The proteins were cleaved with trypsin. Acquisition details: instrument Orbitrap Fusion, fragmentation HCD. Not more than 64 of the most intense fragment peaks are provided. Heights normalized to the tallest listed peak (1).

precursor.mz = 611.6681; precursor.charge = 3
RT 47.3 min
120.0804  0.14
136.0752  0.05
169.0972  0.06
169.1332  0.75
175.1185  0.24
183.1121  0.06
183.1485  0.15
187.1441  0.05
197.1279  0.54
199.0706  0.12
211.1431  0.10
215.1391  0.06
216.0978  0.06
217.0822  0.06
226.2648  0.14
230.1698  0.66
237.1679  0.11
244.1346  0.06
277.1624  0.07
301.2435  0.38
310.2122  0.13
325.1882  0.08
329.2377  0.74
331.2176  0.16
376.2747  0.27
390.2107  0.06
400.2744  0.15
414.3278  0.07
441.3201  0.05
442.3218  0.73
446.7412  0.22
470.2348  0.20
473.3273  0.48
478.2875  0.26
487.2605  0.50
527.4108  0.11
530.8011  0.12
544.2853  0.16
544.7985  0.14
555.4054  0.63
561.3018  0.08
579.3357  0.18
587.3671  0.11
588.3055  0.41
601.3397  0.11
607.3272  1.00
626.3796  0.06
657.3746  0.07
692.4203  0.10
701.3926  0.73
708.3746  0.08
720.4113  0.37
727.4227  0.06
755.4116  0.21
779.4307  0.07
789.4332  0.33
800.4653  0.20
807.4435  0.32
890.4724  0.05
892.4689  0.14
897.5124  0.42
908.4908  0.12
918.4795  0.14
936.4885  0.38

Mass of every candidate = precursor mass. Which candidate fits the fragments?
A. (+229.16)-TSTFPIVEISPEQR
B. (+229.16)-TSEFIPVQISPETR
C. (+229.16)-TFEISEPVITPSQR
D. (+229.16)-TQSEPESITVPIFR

(+229.16)-TFEISEPVITPSQR (C).

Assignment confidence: 99%
Assigned peaks: immonium F (120.0804), PV-CO internal (169.1332), y1 (175.1185), IT-CO internal (187.1441), PV internal (197.1279), SE-H2O internal (199.0706), IT internal (215.1391), SQ internal (216.0978), SE internal (217.0822), intact tag (230.1698), y4²⁺ (244.1346), PVI internal (310.2122), b1 (331.2176), y3 (390.2107), y4-NH3 (470.2348), b2 (478.2875), y4 (487.2605), a3 (579.3357), y5 (588.3055), b3 (607.3272), a4 (692.4203), y6 (701.3926), b4 (720.4113), b5-H2O (789.4332), y7 (800.4653), b5 (807.4435), y8 (897.5124), a6 (908.4908), b6-H2O (918.4795), b6 (936.4885)